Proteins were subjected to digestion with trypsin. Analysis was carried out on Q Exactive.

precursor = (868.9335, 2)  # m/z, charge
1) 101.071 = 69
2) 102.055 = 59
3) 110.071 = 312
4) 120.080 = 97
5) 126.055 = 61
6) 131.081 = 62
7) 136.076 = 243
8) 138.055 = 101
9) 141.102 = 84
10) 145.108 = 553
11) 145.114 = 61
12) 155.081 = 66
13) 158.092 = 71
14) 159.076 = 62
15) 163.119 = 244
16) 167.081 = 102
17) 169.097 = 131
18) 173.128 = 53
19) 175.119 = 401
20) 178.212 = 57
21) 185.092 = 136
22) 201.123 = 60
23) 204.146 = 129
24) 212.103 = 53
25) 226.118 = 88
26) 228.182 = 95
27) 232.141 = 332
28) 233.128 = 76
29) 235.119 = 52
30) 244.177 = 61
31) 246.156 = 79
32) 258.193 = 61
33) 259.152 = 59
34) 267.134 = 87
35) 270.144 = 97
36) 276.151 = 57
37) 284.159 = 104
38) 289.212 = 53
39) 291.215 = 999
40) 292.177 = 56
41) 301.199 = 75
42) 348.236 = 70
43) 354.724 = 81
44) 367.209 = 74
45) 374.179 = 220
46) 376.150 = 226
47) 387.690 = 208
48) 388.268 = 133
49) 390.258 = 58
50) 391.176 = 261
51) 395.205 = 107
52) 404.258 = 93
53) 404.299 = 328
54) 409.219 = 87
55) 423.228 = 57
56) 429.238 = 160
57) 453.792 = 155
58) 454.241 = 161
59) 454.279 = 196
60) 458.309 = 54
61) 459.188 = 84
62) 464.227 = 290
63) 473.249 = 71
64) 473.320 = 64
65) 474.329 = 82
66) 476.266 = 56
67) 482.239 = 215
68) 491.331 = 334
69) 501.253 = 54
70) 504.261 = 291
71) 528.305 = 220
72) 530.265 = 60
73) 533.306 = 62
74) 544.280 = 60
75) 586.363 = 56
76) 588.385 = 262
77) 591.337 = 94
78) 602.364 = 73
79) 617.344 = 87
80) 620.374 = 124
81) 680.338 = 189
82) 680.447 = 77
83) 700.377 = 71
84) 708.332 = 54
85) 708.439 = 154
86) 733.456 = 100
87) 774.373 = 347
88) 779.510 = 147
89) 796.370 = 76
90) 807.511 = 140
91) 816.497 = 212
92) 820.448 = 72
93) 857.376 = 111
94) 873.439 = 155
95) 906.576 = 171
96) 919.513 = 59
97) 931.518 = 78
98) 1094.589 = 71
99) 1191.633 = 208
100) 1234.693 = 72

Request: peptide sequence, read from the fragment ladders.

Precursor neutral mass is 1735.852 Da (m/z 868.9335, charge state 2+).

Take water plus a proton (19.018) as the start and read the y series from the C-terminus:
y1 291.215: +272.197 = K(+144.10)
y2 404.299: +113.084 = L/I
y3 491.331: +87.032 = S
y4 620.374: +129.043 = E
y5 733.456: +113.082 = L/I
Last y -> MH+ (whole peptide): 1003.40 = a gap, not read here

Reading from the N-terminal end, the b series starts at a proton (1.007):
b1 232.141: +231.134 = S with the terminal +144.10
b2 395.205: +163.064 = Y
b3 482.239: +87.034 = S
b(n) 857.376: +375.137 = a gap, not read here

The complement of y 733.456 lies 147.03 from b 857.376: M(+15.99)

Putting the steps together: [iTRAQ4plex]-SYS<gap 375.137>M[Oxidation]LESLK[iTRAQ4plex]. This is not a full sequence. L stands for leucine or isoleucine, which have the same mass.

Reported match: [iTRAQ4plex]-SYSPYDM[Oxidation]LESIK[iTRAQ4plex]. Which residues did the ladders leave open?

- PYD: calculated 375.143, observed 375.137
Its calculated mass is 1735.858 Da, and the precursor gives 1735.852.

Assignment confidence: 99%
Marked peaks:
* 291.215 = y1
* 404.299 = y2
* 491.331 = y3
* 620.374 = y4
* 733.456 = y5
* 232.141 = b1
* 395.205 = b2
* 482.239 = b3
* 857.376 = b6
* 473.320 = y3-H2O
* 602.364 = y4-H2O
* 816.497 = y6-CH4SO
* 931.518 = y7-CH4SO
* 1094.589 = y8-CH4SO
* 1191.633 = y9-CH4SO
* 464.227 = b3-H2O
* 204.146 = a1
* 367.209 = a2
* 454.241 = a3
* 376.150 = int(PYD)
* 102.055 = imm E
* 136.076 = imm Y
* 145.108 = cleaved tag